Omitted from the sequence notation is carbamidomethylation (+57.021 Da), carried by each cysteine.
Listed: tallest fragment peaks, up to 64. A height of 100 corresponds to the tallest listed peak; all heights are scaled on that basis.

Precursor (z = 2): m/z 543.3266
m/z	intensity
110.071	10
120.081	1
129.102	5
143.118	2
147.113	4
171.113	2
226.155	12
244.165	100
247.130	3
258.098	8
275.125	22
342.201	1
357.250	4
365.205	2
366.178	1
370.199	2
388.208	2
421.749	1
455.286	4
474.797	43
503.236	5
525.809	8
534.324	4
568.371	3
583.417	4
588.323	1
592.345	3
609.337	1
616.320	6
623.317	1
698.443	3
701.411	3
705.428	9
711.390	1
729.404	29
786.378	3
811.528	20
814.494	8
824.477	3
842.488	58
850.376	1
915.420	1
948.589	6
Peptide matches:
* HHLDLLIPK, probability 99%
PTMs: none
Elemental formula: C51H84N14O12
Cleavages seen: 8 of 8
Neutral mass: 1084.639 Da
Peaks accounted for:
m/z 147.113: y1
m/z 244.165: y2
m/z 357.250: y3
m/z 583.417: y5
m/z 698.443: y6
m/z 811.528: y7
m/z 948.589: y8
m/z 474.797: y8^2
m/z 275.125: b2
m/z 388.208: b3
m/z 503.236: b4
m/z 616.320: b5
m/z 729.404: b6
m/z 365.205: b6^2
m/z 842.488: b7
m/z 421.749: b7^2
m/z 129.102: y1-18
m/z 226.155: y2-18
m/z 370.199: b3-18
m/z 711.390: b6-18
m/z 824.477: b7-18
m/z 247.130: a2
m/z 588.323: a5
m/z 701.411: a6
m/z 814.494: a7
m/z 534.324: p-18^2
m/z 342.201: internal LDL
m/z 366.178: internal HLD
m/z 455.286: internal LDLL
m/z 110.071: immonium H

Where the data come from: Experimental condition: run type: standard. Fragmentation | HCD. The peptides are synthetic standards.